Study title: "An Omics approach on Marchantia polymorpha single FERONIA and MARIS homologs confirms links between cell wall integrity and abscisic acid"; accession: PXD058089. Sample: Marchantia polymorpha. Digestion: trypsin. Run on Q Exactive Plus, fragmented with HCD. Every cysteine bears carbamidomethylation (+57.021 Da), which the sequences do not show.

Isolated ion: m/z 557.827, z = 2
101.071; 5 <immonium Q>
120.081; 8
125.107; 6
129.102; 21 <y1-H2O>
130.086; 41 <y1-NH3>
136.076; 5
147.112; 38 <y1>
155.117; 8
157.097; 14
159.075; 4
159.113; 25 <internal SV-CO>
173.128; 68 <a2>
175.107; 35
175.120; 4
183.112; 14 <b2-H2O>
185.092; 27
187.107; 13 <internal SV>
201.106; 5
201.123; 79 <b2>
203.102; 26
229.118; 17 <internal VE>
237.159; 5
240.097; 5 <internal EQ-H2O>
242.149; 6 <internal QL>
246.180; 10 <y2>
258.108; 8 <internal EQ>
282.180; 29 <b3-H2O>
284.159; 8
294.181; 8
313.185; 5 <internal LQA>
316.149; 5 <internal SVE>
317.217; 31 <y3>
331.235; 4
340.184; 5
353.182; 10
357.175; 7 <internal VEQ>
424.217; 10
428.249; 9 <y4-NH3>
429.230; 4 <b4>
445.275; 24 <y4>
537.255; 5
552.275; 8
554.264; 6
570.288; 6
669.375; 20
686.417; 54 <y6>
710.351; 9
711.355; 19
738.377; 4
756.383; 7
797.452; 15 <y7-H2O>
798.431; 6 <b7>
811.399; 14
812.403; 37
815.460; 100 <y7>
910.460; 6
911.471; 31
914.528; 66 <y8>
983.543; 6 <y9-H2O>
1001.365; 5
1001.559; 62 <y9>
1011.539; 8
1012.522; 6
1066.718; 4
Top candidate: LSVEQLQAVK (99%)
Modifications: none | Monoisotopic mass: 1113.6394 Da | Matched intensity: 67% | Cleavages seen: 8 of 9 | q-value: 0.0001 | From protein: Prefoldin subunit 5 (AXG93_215s1220, A0A176W183) | Location: 17-26 | Precursor neutral mass: 1113.639 Da | Order not shown by the fragments: Q5-L6